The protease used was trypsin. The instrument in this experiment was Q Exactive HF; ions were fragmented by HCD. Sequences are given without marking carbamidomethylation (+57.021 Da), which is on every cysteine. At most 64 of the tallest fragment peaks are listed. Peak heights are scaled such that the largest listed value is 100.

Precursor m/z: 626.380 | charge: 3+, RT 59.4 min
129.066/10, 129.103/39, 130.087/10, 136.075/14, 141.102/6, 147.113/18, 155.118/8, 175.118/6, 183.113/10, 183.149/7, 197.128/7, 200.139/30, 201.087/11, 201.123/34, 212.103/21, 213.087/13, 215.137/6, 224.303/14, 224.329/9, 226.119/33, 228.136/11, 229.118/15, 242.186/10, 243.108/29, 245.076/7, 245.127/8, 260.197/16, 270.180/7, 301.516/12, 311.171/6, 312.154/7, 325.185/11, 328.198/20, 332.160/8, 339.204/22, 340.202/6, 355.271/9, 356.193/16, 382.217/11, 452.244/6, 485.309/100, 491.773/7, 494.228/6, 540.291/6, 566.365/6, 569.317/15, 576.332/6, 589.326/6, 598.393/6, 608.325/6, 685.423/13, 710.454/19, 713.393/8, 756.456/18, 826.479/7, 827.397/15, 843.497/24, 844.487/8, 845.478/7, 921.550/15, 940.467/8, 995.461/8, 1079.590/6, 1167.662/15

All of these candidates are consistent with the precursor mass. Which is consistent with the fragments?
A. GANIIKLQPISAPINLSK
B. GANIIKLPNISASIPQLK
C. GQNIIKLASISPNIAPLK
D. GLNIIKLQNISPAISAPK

B, GANIIKLPNISASIPQLK.

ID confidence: confident
Peak identities:
  129.066 b2+
  129.103 y1-H2O+
  130.087 y1-NH3+
  147.113 y1+
  242.186 y2-H2O+
  243.108 b3+
  260.197 y2+
  325.185 int LPN
  328.198 a4+
  339.204 int IPQ
  355.271 int IIK
  356.193 b4+
  485.309 y4+
  598.393 y5+
  685.423 y6+
  710.454 b7+
  756.456 y7+
  843.497 y8+
  921.550 b9+
  1167.662 y11+